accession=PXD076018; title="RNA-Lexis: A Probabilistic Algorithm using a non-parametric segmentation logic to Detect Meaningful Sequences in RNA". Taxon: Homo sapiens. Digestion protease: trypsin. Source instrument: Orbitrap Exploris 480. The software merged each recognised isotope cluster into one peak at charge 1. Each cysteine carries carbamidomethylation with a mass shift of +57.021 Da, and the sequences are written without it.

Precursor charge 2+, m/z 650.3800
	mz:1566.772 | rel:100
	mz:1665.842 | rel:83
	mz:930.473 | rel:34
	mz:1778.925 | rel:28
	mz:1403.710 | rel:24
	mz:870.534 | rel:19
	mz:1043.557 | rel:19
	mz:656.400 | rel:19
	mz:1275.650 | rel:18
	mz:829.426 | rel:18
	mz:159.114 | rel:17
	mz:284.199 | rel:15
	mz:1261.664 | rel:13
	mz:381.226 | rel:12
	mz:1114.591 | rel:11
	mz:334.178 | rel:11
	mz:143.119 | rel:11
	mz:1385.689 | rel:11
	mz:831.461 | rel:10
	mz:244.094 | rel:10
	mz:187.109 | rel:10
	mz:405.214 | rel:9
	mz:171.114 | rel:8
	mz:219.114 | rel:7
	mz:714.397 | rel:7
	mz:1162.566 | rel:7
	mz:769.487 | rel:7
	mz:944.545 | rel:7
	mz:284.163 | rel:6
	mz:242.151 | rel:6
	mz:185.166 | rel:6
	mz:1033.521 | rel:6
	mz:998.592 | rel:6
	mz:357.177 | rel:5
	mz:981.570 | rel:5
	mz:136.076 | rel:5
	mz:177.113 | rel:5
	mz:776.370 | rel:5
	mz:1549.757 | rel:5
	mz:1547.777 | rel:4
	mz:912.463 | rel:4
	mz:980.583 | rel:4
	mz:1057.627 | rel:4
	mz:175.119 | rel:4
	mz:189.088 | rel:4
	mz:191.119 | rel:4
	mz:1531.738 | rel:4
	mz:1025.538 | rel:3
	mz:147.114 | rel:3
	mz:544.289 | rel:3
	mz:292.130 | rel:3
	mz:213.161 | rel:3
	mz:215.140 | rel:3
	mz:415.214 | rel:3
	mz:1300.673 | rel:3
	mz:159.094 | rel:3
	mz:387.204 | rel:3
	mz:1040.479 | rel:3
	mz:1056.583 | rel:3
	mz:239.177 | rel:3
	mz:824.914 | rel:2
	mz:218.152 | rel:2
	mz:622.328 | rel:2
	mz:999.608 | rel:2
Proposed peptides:
  STLQTLPEIVAK, 90%
Mods: none
Precursor error: +0.7 ppm
Cleavages seen: 7 of 11
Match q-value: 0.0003
Species: Homo sapiens
Neutral mass: 1298.745 Da
Assignments:
	mz:1566.772 | rel:100 | ann:n/a
	mz:1665.842 | rel:83 | ann:n/a
	mz:930.473 | rel:34 | ann:n/a
	mz:1778.925 | rel:28 | ann:n/a
	mz:1403.710 | rel:24 | ann:n/a
	mz:870.534 | rel:19 | ann:y8
	mz:1043.557 | rel:19 | ann:n/a
	mz:656.400 | rel:19 | ann:y6
	mz:1275.650 | rel:18 | ann:n/a
	mz:829.426 | rel:18 | ann:n/a
	mz:159.114 | rel:17 | ann:n/a
	mz:284.199 | rel:15 | ann:n/a
	mz:1261.664 | rel:13 | ann:n/a
	mz:381.226 | rel:12 | ann:n/a
	mz:1114.591 | rel:11 | ann:n/a
	mz:334.178 | rel:11 | ann:n/a
	mz:143.119 | rel:11 | ann:n/a
	mz:1385.689 | rel:11 | ann:n/a
	mz:831.461 | rel:10 | ann:n/a
	mz:244.094 | rel:10 | ann:n/a
	mz:187.109 | rel:10 | ann:n/a
	mz:405.214 | rel:9 | ann:n/a
	mz:171.114 | rel:8 | ann:n/a
	mz:219.114 | rel:7 | ann:n/a
	mz:714.397 | rel:7 | ann:n/a
	mz:1162.566 | rel:7 | ann:n/a
	mz:769.487 | rel:7 | ann:y7
	mz:944.545 | rel:7 | ann:n/a
	mz:284.163 | rel:6 | ann:b3-18
	mz:242.151 | rel:6 | ann:n/a
	mz:185.166 | rel:6 | ann:n/a
	mz:1033.521 | rel:6 | ann:n/a
	mz:998.592 | rel:6 | ann:y9
	mz:357.177 | rel:5 | ann:n/a
	mz:981.570 | rel:5 | ann:y9-17
	mz:136.076 | rel:5 | ann:n/a
	mz:177.113 | rel:5 | ann:n/a
	mz:776.370 | rel:5 | ann:n/a
	mz:1549.757 | rel:5 | ann:n/a
	mz:1547.777 | rel:4 | ann:n/a
	mz:912.463 | rel:4 | ann:n/a
	mz:980.583 | rel:4 | ann:y9-18
	mz:1057.627 | rel:4 | ann:n/a
	mz:175.119 | rel:4 | ann:n/a
	mz:189.088 | rel:4 | ann:b2
	mz:191.119 | rel:4 | ann:n/a
	mz:1531.738 | rel:4 | ann:n/a
	mz:1025.538 | rel:3 | ann:n/a
	mz:147.114 | rel:3 | ann:y1
	mz:544.289 | rel:3 | ann:n/a
	mz:292.130 | rel:3 | ann:n/a
	mz:213.161 | rel:3 | ann:n/a
	mz:215.140 | rel:3 | ann:n/a
	mz:415.214 | rel:3 | ann:n/a
	mz:1300.673 | rel:3 | ann:n/a
	mz:159.094 | rel:3 | ann:n/a
	mz:387.204 | rel:3 | ann:n/a
	mz:1040.479 | rel:3 | ann:n/a
	mz:1056.583 | rel:3 | ann:n/a
	mz:239.177 | rel:3 | ann:n/a
	mz:824.914 | rel:2 | ann:n/a
	mz:218.152 | rel:2 | ann:y2
	mz:622.328 | rel:2 | ann:n/a
	mz:999.608 | rel:2 | ann:n/a